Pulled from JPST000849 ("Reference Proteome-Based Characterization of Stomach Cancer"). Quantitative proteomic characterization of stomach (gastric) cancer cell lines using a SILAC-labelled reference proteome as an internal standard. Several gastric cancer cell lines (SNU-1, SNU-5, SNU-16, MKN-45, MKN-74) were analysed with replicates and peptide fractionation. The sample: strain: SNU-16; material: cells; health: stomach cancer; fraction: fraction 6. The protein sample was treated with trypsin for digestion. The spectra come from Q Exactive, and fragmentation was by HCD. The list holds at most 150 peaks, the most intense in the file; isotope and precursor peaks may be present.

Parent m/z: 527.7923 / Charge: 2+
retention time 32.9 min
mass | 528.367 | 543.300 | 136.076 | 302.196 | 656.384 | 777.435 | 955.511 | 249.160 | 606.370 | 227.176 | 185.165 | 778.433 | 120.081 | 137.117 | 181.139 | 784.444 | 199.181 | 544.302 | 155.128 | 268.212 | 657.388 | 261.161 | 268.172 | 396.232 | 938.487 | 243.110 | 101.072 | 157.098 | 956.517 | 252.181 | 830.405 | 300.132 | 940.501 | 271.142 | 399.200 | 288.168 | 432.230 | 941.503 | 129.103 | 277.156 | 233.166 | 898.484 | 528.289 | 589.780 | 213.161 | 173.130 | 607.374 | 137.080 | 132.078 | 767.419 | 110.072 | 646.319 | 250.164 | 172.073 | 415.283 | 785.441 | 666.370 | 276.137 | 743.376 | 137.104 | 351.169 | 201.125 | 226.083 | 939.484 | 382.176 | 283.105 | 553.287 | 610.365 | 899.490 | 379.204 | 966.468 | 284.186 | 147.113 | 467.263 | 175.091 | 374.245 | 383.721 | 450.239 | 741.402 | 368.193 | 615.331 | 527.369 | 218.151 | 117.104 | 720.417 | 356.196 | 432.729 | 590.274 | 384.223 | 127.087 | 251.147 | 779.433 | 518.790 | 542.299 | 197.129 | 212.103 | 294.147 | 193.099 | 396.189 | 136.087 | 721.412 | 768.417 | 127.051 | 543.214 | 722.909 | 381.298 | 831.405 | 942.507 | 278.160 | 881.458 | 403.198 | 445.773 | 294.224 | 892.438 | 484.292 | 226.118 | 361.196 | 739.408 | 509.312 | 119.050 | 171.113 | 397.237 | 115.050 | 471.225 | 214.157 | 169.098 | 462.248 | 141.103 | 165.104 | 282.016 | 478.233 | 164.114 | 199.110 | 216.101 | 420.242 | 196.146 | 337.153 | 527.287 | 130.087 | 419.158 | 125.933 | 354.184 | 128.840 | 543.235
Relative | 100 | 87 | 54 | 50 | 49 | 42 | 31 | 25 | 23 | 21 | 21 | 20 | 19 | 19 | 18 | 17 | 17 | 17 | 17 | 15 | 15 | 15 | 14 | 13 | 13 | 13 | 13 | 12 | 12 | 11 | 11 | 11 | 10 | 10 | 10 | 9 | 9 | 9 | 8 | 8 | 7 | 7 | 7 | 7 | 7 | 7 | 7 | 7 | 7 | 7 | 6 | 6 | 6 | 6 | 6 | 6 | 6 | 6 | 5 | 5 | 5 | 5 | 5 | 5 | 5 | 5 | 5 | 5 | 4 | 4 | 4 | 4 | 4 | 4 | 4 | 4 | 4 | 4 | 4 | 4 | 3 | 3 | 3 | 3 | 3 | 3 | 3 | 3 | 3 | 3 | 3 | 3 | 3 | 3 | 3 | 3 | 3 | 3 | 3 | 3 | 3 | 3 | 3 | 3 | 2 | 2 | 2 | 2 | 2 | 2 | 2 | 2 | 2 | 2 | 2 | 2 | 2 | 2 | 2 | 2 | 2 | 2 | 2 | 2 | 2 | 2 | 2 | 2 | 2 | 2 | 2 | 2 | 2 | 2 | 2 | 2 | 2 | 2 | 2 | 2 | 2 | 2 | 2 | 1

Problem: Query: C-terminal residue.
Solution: R, that is, arginine.

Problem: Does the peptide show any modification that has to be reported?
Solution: Yes, the peptide is modified: a heavy SILAC label on R9.

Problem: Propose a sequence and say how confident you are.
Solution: VGNQIFQSR(+6.02)
Certainty: almost certain, 99%

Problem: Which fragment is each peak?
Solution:
- 101.072: Imm-Q
- 120.081: Imm-F
- 129.103: a2+
- 157.098: b2+
- 164.114: y1-NH3+
- 181.139: y1+
- 251.147: y2-NH3+
- 268.172: y2+
- 271.142: b3+
- 300.132: int(GNQ)
- 356.196: int(NQI)
- 379.204: y3-NH3+
- 382.176: b4-NH3+
- 383.721: y6-H2O++
- 384.223: y6-H2O++ isotope
- 396.232: y3+
- 397.237: y3+ isotope
- 399.200: b4+
- 518.790: p-H2O++
- 543.300: y4+
- 544.302: y4+ isotope
- 656.384: y5+
- 657.388: y5+ isotope
- 767.419: y6-NH3+
- 768.417: y6-NH3+ isotope
- 784.444: y6+
- 785.441: y6+ isotope
- 881.458: y7-NH3+
- 898.484: y7+
- 899.490: y7+ isotope
- 938.487: y8-NH3+
- 939.484: y8-NH3+ isotope
- 955.511: y8+
- 956.517: y8+ isotope

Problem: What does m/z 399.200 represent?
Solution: Peak at m/z 399.200, assigned b4+: the first 4 residues (VGNQ), charge 1+.